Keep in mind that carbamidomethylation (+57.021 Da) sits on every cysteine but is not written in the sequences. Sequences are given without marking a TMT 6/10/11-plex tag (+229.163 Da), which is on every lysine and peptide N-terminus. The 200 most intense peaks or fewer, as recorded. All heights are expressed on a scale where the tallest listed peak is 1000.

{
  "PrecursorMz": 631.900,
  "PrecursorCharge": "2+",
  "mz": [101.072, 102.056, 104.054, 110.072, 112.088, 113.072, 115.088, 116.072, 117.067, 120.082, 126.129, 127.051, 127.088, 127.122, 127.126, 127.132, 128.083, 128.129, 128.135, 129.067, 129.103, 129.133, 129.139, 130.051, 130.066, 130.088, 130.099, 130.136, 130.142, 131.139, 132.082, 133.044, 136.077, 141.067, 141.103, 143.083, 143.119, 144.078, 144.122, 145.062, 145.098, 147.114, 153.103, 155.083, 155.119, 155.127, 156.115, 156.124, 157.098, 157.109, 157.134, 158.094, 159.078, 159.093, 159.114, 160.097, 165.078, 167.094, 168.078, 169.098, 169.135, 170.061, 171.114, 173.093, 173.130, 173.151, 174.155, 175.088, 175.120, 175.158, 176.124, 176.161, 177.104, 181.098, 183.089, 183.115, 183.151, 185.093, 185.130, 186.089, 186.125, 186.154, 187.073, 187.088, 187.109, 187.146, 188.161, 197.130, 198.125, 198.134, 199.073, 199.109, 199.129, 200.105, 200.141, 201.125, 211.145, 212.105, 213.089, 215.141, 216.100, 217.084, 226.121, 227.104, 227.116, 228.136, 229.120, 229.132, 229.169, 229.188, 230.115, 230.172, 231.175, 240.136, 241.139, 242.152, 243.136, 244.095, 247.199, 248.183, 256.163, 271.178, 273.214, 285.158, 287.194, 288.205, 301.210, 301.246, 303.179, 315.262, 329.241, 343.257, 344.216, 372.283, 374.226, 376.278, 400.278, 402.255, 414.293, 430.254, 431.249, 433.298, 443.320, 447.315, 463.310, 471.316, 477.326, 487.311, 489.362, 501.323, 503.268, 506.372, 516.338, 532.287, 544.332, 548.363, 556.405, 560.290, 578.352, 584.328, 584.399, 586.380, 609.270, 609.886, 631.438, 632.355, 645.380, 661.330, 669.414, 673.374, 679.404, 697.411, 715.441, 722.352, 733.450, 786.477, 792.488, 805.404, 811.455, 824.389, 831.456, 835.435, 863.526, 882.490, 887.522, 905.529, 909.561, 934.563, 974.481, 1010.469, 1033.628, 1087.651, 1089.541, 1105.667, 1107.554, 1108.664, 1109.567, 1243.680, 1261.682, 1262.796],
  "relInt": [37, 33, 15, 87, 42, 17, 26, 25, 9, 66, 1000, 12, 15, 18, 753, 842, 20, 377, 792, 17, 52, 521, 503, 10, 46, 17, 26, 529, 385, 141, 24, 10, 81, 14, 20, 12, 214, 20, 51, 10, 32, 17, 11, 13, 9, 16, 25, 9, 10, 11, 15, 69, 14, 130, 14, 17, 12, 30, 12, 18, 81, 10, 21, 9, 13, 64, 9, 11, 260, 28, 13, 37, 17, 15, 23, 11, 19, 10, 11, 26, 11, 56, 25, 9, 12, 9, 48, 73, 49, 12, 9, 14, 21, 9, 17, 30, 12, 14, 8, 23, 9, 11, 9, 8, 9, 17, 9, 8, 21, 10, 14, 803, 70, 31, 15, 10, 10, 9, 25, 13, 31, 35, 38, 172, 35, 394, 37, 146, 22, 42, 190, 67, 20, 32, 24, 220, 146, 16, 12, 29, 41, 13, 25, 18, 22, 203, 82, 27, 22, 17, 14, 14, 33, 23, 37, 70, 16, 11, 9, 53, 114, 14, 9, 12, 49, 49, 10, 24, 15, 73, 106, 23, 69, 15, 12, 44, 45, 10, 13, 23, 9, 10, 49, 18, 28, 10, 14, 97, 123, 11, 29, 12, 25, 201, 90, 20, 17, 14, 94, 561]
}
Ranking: {"VAAIMATK": "very strong"}
Molecular formula: C51[13C]8H105N11[15N]2O14S; Share of listed intensity explained: 63%; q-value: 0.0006; Measured neutral mass: 1261.785 Da; Order not shown by the fragments: none
Identified fragments: imm(M) (104.054) | tag reporter (126.129) | tag reporter (127.122) | tag reporter (127.126) | tag reporter (127.132) | tag reporter (128.129) | tag reporter (128.135) | tag reporter (129.133) | tag reporter (129.139) | tag reporter (130.136) | tag reporter (130.142) | tag reporter (131.139) | cleaved tag (230.172) | cleaved tag M+1 (231.175) | a(1) (301.246) | b(1) (329.241) | a(2) (372.283) | y(1) (376.278) | b(2) (400.278) | a(3) (443.320) | b(3) (471.316) | y(2) (477.326) | y(3) (548.363) | a(4) (556.405) | b(4) (584.399) | y(4) (679.404) | b(5) (715.441) | b(6) (786.477) | y(5) (792.488) | y(6) (863.526) | b(7) (887.522) | y(7) (934.563) | prec (1262.796)

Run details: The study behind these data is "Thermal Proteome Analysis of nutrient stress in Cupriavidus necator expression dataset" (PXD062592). organism=Cupriavidus necator H16. Sample conditions: strain: H16; material: cells. The digesting enzyme was trypsin. The mass spectrometer was Q Exactive. Charge deconvolution was applied to those fragments whose charge was readable.